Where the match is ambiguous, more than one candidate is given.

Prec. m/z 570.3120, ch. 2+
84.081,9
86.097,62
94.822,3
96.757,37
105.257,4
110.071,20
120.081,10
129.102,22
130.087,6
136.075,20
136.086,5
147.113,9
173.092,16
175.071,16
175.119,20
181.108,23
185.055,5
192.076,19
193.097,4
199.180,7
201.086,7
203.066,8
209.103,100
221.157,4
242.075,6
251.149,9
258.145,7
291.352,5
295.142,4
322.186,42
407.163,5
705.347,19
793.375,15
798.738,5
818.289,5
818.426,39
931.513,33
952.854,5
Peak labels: 175.119 -> y1 +R | 705.347 -> y6 | 818.426 -> y7 +L | 931.513 -> y8 +I | 209.103 -> b2 +AH | 322.186 -> b3 +I | 181.108 -> a2 | 251.149 -> internal-HI | 86.097 -> immonium L/I | 110.071 -> immonium H
Plausible peptides:
1. AHILSESQVR - 0.90
Molecular formula: C48H82N16O16 | Monoisotopic mass: 1138.6095 Da | Share of listed intensity explained: 58% | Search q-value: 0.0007 | Protein: Signal transducer and activator of transcription (TRIADDRAFT_53918, B3RME3) | Protein positions: 364-373 | Order not shown by the fragments: A1-H2, S5-V9

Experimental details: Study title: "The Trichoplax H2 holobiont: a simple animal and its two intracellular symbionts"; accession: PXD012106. Biological source: Trichoplax sp. H2. Conditions of this sample: material: whole animals. Proteolysis: trypsin. The mass spectrometer used was Q Exactive, with HCD as the fragmentation method.